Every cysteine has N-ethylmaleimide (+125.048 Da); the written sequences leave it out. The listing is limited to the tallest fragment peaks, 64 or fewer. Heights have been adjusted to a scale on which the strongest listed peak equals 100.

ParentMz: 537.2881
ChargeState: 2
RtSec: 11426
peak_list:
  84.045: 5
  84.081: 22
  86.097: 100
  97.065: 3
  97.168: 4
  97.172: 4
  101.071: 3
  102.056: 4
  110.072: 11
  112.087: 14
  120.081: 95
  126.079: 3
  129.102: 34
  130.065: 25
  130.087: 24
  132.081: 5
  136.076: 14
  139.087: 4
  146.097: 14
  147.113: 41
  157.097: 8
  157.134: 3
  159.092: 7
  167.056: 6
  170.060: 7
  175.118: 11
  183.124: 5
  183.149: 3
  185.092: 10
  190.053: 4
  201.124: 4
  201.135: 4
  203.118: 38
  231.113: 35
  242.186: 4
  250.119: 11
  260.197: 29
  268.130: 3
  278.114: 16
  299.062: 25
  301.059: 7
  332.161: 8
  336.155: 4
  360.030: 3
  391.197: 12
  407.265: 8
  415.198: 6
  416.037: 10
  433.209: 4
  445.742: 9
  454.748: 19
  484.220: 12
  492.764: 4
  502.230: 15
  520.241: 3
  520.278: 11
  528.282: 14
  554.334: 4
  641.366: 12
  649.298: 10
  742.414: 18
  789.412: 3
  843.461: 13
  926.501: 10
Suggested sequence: [Delta:H(2)C(2)]-FGTTSFFIK, probability 75%
Neutral mass: 1072.562 Da
What each peak is: 86.10 (L/I immonium) | 120.08 (F immonium) | 147.11 (y1) | 203.12 (a2) | 231.11 (b2) | 129.10 (y1-18) | 260.20 (y2) | 130.09 (y1-17) | 84.08 (K-17 immonium) | 742.41 (y6) | 502.23 (b5-18) | 146.10 (a1) | 528.28 (precursor-18^2+) | 843.46 (y7) | 641.37 (y5) | 649.30 (b6-18) | 332.16 (b3) | 407.27 (y3) | 415.20 (b4-18) | 433.21 (b4) | 554.33 (y4) | 336.16 (int(TSF)) | 242.19 (y2-18) | 520.24 (b5)

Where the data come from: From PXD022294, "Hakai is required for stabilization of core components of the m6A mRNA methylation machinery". Origin (species): Drosophila melanogaster. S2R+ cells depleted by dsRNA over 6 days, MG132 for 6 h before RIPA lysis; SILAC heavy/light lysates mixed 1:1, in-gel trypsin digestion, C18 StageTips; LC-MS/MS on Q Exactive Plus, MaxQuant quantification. Sample conditions: strain: S2R+; material: cells; genotype: control knockdown (lacZ dsRNA). The peptides result from digestion with trypsin. Setup: Q Exactive Plus, HCD.